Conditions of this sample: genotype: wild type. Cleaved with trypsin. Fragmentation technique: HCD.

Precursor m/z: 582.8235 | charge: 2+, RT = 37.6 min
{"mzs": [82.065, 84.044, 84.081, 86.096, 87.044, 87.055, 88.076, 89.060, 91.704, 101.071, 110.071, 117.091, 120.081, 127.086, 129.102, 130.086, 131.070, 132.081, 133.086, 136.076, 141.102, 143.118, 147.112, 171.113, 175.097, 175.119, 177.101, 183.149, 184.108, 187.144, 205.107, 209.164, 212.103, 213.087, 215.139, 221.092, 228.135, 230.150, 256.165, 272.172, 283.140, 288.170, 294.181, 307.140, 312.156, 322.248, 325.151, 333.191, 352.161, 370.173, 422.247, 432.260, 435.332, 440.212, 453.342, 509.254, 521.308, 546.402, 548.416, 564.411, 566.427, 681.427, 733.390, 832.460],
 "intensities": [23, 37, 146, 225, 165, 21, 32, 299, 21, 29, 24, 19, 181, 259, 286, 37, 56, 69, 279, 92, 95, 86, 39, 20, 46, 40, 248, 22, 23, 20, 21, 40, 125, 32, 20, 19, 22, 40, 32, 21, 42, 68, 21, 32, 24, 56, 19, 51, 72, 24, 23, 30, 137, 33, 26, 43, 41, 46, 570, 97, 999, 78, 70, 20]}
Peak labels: y1 at 147.112; y2 at 294.181; y3 at 422.247; y4 at 521.308; y6 at 733.390; y7 at 832.460; b2 at 333.191; b3 at 432.260; y1-H2O at 129.102; y1-NH3 at 130.086; a1 at 177.101; immonium Q-NH3 at 84.044; immonium K-NH3 at 84.081; immonium Q at 101.071; immonium F at 120.081
Possible peptides: {"[Carbamidomethyl]-FKVPDVQFK": 0.35}
Neutral mass: 1163.632 Da